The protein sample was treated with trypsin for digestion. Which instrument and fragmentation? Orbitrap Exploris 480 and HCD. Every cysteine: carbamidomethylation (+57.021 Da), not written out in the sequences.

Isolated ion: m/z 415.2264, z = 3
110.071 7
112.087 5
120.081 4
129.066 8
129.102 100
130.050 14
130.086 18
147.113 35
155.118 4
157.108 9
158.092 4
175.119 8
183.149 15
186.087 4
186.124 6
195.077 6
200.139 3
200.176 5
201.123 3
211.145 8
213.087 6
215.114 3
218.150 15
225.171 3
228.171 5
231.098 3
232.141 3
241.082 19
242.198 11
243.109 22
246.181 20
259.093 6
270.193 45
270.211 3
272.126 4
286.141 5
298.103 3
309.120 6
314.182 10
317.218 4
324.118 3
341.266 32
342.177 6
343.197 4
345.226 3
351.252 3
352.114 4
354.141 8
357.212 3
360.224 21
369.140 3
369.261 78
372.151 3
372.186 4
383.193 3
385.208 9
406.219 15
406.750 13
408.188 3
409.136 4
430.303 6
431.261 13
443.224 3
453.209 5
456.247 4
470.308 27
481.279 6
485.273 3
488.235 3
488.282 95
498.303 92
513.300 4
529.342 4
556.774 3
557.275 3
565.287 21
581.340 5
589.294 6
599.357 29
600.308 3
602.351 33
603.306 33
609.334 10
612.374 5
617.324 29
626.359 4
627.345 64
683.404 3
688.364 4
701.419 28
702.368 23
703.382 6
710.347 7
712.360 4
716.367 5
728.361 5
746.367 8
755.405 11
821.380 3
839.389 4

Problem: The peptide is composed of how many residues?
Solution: It has 11 residues.

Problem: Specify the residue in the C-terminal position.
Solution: Lysine [K].

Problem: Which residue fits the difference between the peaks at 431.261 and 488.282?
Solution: The separation is 57.021, consistent with glycine (G) at residue mass 57.021.

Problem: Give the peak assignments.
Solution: {"129.10": "y1-H2O", "488.28": "y5", "498.30": "b4", "369.26": "b3", "627.35": "b5", "270.19": "b2", "147.11": "y1", "341.27": "a3", "617.32": "y6", "470.31": "a4", "243.11": "internal GAN", "360.22": "y3", "246.18": "y2", "241.08": "internal EE-H2O", "130.09": "y1-NH3", "431.26": "y4", "242.20": "a2", "609.33": "b5-H2O", "129.07": "internal GA", "746.37": "y7", "342.18": "internal GANV", "259.09": "internal EE", "481.28": "b4-NH3", "728.36": "y7-H2O", "112.09": "immonium R-NH3", "343.20": "y3-NH3", "186.09": "internal AN", "158.09": "internal AN-CO", "231.10": "internal EE-CO", "372.15": "internal EGAN", "351.25": "b3-H2O"}

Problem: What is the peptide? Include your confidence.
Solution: RLVEEEGANVK
Posterior probability: 99%
Another precursor seems to contribute: KVGDLVAK (2+), giving y2 218.15, b2 228.17, y3 317.22, y4 430.30, b5 513.30, y6 602.35, b6 612.37, b7 683.40, y7 701.42